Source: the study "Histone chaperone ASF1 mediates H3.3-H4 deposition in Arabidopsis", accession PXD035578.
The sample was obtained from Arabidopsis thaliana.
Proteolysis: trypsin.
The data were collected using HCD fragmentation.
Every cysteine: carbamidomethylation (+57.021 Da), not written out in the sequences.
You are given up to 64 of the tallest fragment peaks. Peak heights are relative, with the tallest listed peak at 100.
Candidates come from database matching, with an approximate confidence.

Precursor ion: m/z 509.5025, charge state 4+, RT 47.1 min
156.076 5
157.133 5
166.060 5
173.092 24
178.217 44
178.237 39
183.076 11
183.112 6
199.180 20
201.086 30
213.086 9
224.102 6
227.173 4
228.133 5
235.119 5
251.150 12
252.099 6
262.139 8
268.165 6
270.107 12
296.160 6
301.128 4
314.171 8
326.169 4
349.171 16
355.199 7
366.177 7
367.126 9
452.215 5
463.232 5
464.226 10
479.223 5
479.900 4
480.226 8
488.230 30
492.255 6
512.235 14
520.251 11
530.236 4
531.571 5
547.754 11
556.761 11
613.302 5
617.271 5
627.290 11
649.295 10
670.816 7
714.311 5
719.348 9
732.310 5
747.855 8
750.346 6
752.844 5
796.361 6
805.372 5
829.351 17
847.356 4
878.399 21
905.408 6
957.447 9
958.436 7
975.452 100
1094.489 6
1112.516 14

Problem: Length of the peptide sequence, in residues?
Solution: 19 amino acid residues.

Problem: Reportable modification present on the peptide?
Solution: No, there is none to report.

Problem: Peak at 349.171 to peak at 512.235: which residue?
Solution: Delta = 163.064; match: tyrosine (Y) (residue mass 163.063).

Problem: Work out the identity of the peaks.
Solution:
262.139 → y2 +DK
349.171 → y3 +S
512.235 → y4 +Y
649.295 → y5 +H
750.346 → y6 +T
878.399 → y8 +GA
975.452 → y9 +P
488.230 → y9++
1112.516 → y10 +H
556.761 → y10++
613.302 → y11++ +I
670.816 → y12++ +D
719.348 → y13++ +P
479.900 → y13+++
747.855 → y14++ +G
201.086 → b2 +EA
314.171 → b3 +I
957.447 → y9-H2O
958.436 → y9-NH3
479.223 → y9-H2O++
1094.489 → y10-H2O
547.754 → y10-H2O++
796.361 → y15-NH3++
183.076 → b2-H2O
296.160 → b3-H2O
173.092 → a2
199.180 → int II-CO
213.086 → int PD
227.173 → int II
228.133 → int IN
235.119 → int HP
251.150 → int IH
270.107 → int GPD
301.128 → int HY
326.169 → int PDI
366.177 → int DIH
463.232 → int PDIH
464.226 → int PGATH
627.290 → int PGATHY

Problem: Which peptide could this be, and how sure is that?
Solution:
  EAIINGPDIHPGATHYSDK | 99%

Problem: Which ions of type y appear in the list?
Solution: y2, y3, y4, y5, y6, y8, y9, y10, y11, y12, y13 and y14.

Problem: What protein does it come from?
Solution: DNA-directed RNA polymerase I subunit 1 (NRPA1, Q9SVY0), residues 491 to 509 (other genes whose proteins hold it: 3).

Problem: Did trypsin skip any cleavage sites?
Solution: No missed sites.

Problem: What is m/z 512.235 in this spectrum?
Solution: The ion at m/z 512.235 is y4, corresponding to the last 4 residues (YSDK), charge 1+.